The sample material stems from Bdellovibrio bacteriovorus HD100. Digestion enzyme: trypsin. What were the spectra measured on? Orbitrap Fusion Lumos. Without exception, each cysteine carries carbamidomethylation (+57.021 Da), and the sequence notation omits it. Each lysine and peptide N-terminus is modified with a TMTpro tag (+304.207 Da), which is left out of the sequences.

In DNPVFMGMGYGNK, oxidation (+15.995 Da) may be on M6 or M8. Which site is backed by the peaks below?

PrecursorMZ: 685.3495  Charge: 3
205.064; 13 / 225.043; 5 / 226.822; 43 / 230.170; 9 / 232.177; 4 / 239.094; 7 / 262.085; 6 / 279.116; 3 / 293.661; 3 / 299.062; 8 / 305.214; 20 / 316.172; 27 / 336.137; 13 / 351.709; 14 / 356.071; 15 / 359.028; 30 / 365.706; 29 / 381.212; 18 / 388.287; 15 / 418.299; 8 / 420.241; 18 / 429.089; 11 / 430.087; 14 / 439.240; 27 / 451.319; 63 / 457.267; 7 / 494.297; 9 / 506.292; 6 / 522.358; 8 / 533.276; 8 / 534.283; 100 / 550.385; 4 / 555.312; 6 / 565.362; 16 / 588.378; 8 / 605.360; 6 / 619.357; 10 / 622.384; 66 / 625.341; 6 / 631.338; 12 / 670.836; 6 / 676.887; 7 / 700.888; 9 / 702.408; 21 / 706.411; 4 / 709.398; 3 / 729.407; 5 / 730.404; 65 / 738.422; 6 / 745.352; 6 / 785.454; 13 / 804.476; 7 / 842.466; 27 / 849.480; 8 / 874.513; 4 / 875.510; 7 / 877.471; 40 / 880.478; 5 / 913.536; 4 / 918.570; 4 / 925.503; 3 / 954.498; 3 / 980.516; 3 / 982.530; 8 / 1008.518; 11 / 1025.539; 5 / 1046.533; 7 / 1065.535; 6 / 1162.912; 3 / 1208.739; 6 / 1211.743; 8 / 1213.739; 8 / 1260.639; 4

Supporting ion data: b6 at 1008.518, y7 at 1046.533 and b7 at 1065.535. Fit: M8, not M6. The site is M8: DNPVFMGM(+15.99)GYGNK.

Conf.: near certain
Assigned peaks:
* 205.064 = internal-GM(+15.99)
* 262.085 = internal-GM(+15.99)G
* 279.116 = internal-FM
* 305.214 = tag ion
* 336.137 = internal-FMG
* 420.241 = b1
* 451.319 = y1
* 506.292 = a2
* 534.283 = b2
* 565.362 = y2
* 605.360 = y3-NH3
* 622.384 = y3
* 631.338 = b3
* 702.408 = a4
* 730.404 = b4
* 785.454 = y4
* 842.466 = y5
* 849.480 = a5
* 877.471 = b5
* 925.503 = y6-CH4SO
* 980.516 = a6
* 982.530 = y7-CH4SO
* 1008.518 = b6
* 1046.533 = y7
* 1065.535 = b7
* 1260.639 = y9-CH4SO